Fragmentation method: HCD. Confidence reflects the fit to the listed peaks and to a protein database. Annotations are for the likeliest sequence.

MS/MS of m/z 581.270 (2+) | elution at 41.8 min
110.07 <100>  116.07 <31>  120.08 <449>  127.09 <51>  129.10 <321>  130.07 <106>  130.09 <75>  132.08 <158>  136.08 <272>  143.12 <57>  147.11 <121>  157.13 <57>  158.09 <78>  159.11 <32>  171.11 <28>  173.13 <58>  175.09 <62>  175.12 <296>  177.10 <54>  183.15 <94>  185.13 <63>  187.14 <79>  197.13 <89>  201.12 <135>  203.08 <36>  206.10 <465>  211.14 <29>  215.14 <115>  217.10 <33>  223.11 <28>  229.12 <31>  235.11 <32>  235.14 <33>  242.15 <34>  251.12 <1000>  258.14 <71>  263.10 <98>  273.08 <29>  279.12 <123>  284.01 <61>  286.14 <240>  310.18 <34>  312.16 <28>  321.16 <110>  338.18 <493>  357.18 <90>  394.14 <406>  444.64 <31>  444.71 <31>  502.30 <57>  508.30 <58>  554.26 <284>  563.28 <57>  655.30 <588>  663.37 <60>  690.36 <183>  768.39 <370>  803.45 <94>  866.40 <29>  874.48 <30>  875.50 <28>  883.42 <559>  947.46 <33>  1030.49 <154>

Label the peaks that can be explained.
y1 (175.12); y2 (338.18); y4 (554.26); y5 (655.30); y6 (768.39); y7 (883.42); y8 (1030.49); b2 (279.12); b3 (394.14); y1-NH3 (158.09); y2-NH3 (321.16); a2 (251.12); internal LT-CO (187.14); internal LT-H2O (197.13); internal DL-CO (201.12); internal LT (215.14); internal DL (229.12); internal FD-CO (235.11); internal FD (263.10); immonium F (120.08); immonium Y (136.08)

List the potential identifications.
1) MFDLTSEYR (90%)

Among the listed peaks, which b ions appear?
b2 and b3.